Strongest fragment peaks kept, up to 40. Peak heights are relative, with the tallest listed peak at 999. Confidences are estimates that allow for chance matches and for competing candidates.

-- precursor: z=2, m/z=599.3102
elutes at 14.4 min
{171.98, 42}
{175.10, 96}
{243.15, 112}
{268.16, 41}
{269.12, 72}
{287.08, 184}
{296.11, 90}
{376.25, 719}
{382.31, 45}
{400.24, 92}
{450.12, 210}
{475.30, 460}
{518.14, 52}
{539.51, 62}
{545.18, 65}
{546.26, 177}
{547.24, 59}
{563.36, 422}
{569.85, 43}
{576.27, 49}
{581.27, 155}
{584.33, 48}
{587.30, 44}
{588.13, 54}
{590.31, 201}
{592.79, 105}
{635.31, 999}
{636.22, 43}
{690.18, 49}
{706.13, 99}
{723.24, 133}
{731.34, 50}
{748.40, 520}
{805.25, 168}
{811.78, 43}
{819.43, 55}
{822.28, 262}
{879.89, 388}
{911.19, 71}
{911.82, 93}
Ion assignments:
171.98 b2
269.12 b3-H2O
287.08 b3
376.25 y1
450.12 b4
475.30 y2
545.18 b5-H2O
546.26 b5-NH3
547.24 b5-NH3 isotope
563.36 b5
590.31 precursor-H2O^2+
635.31 y3
636.22 y3 isotope
706.13 b6-NH3
723.24 b6
731.34 y4-NH3
748.40 y4
805.25 b7-NH3
822.28 b7
Matches:
1. NGDYLC[+57.0215]VK[+229.1629]: 0.99
Modified residues: carbamidomethylation on C6 and a TMT 6/10/11-plex tag on K8
Elemental formula: C49[13C]4H85N12[15N]O16S
Precursor error: -0.3 ppm
Matched intensity: 73%
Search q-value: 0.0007
Observed mass: 1196.606 Da
Residues whose order the peaks leave open: N1-G2

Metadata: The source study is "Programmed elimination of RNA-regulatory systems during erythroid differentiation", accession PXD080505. Organisms in this study: Homo sapiens and Mus musculus. Sorted reticulocytes lysed in urea, reduced/alkylated, chloroform-methanol precipitated, Trypsin/LysC digested, TMT labeled, pooled, basic pH reversed-phase fractionated (12 fractions), nanoLC on Accucore C18, Orbitrap Lumos/Ascend with FAIMS in SPS-MS3 mode. Experimental condition: material: sorted blood reticulocytes; method: TMT multiplexed, SPS-MS3 with FAIMS; fraction: BPRP fraction 09. enzyme=trypsin. Fragmentation method: CID. Expect fragment mass errors of up to 0.5 m/z.